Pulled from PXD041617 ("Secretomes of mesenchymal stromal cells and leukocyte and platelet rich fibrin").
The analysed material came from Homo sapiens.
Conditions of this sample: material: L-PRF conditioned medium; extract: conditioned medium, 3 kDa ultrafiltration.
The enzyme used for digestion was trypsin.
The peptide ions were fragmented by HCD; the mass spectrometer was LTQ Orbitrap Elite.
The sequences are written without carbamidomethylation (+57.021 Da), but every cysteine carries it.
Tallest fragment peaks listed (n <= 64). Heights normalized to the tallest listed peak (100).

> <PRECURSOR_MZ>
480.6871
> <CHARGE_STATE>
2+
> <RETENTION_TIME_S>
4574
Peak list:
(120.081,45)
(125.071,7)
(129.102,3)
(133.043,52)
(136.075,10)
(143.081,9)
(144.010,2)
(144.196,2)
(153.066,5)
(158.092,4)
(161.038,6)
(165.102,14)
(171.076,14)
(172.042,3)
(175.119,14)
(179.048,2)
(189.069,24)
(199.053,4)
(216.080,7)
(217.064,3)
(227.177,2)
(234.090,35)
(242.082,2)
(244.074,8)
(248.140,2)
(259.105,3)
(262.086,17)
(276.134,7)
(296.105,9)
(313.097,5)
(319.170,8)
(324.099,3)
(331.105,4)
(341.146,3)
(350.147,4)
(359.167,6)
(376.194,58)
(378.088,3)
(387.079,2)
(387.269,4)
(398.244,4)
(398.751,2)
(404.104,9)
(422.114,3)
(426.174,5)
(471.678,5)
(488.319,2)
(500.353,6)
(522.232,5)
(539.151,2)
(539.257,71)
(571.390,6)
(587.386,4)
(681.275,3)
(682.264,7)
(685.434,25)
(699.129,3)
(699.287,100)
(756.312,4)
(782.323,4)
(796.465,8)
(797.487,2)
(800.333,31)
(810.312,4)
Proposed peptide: CTCYGGSR
Chance of being right: 0.99
Precursor mass error: +0.7 ppm
Share of listed intensity explained: 64%
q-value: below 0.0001
Protein: Fibronectin (FN1, P02751)
Position in protein: 76-83
Termini: one end was not made by the enzyme
Peak annotations:
- y6, 699.287
- y5, 539.257
- y4, 376.194
- a1, 133.043
- a2, 234.090
- y7, 800.333
- b2, 262.086
- y1, 175.119
- imm. Y, 136.075
- b3-H2O, 404.104
- int. CY-CO, 296.105
- b2-H2O, 244.074
- y3, 319.170
- y6-NH3, 682.264
- y4-NH3, 359.167
- y5-NH3, 522.232
- parent-H2O 2+, 471.678
- y1-NH3, 158.092
- y6 2+, 350.147
- y7-H2O, 782.323
- y6-H2O, 681.275
- int. CY, 324.099
- b3, 422.114